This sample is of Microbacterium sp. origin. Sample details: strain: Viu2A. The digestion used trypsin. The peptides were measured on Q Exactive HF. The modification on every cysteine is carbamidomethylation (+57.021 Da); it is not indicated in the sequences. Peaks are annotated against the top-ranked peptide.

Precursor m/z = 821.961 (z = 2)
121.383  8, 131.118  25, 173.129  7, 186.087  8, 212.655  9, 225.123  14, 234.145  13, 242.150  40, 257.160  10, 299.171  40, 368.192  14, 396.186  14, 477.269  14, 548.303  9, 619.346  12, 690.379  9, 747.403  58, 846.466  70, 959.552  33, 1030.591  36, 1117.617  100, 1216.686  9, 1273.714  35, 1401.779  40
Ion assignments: y2 = 234.145, y5 = 477.269, y6 = 548.303, y7 = 619.346, y8 = 690.379, y9 = 747.403, y10 = 846.466, y11 = 959.552, y12 = 1030.591, y13 = 1117.617, y14 = 1216.686, y15 = 1273.714, y17 = 1401.779, b2 = 242.150, b3 = 299.171, b2-NH3 = 225.123, int QG = 186.087
Match: LQGAGVSAIVGAAASGVSK, 0.99
Molecular formula: C70H123N21O24
Calculated monoisotopic mass: 1641.9050 Da
Matched intensity: 86%